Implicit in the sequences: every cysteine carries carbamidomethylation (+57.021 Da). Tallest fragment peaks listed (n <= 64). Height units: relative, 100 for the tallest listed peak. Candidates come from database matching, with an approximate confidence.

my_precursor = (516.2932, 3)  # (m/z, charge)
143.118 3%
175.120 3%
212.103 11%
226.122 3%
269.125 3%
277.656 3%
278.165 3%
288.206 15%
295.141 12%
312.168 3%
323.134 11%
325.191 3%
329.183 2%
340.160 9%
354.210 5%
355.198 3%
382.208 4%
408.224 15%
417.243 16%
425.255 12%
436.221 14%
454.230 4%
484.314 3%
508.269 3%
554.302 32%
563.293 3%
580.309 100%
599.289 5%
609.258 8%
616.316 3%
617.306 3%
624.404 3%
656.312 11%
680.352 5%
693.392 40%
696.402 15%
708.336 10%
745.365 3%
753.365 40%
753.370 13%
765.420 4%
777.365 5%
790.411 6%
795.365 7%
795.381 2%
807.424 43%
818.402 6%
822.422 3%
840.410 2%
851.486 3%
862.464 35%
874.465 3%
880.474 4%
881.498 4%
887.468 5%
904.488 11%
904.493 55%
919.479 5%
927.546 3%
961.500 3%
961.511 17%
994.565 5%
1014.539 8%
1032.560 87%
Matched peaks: 175.120 = y1 | 277.656 = y5^2 | 312.168 = y3-NH3 | 329.183 = y3 | 417.243 = y8-H2O^2 | 484.314 = b4 | 554.302 = y5 | 696.402 = b6 | 851.486 = y8 | 862.464 = b8-H2O | 880.474 = b8
Best candidate: RLITPDPSLPQPGR
How sure: 0.90
Monoisotopic mass: 1545.8627 Da; Mass error: -3.2 ppm; Intensity explained: 15%; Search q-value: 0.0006
Further peaks fit a co-eluting peptide: DLEHNVSPGYNFR [z=3] - 599.289 = y4 | 609.258 = b5 | 656.312 = y5 | 708.336 = b6 | 753.365 = y6 | 795.365 = b7

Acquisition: Peptides were generated by digestion with trypsin.